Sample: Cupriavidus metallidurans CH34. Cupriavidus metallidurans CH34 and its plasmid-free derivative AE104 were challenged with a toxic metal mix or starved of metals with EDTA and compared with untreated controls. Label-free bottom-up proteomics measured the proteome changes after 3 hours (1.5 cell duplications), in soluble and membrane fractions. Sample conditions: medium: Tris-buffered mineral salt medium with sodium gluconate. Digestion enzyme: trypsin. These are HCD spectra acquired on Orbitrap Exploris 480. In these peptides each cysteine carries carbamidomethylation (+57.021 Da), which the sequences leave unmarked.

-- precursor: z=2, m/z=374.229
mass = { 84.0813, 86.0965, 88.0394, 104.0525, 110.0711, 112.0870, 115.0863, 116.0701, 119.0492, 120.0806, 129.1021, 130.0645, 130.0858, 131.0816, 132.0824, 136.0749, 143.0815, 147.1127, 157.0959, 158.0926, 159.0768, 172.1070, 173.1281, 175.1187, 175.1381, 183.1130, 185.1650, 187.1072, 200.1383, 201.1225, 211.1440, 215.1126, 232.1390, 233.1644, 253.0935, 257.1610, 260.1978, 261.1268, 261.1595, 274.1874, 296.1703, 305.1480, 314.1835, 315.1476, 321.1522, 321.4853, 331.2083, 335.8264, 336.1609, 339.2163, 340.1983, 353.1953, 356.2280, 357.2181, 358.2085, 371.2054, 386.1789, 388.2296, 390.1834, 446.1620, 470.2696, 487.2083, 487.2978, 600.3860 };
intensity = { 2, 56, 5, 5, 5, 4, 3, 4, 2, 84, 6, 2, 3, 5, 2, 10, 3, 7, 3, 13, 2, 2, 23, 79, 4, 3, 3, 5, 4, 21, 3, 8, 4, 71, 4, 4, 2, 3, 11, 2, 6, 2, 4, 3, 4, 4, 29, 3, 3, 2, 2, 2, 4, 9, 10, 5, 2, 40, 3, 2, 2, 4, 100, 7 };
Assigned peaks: {"y1+": 175.1187, "y2+": 232.1390, "y3+": 331.2083, "y4+": 388.2296, "y5+": 487.2978, "y6+": 600.3860, "b2+": 261.1595, "y1-NH3+": 158.0926, "y2-NH3+": 215.1126, "y3-NH3+": 314.1835, "y4-NH3+": 371.2054, "y5-NH3+": 470.2696, "a2+": 233.1644, "internal VG-CO": 129.1021, "internal VG": 157.0959, "immonium L/I": 86.0965, "immonium R-NH3": 112.0870, "immonium F": 120.0806}
Candidate peptides: {"FIVGVGR": "99%"}
Bonds covered: 6 of 6
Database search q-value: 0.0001
Source protein: Pyridoxamine 5'-phosphate oxidase N-terminal domain-containing protein (Rmet_5353, Q1LCB4)
Position in protein: 128-134
Taxon: Cupriavidus metallidurans
Measured neutral mass: 746.443 Da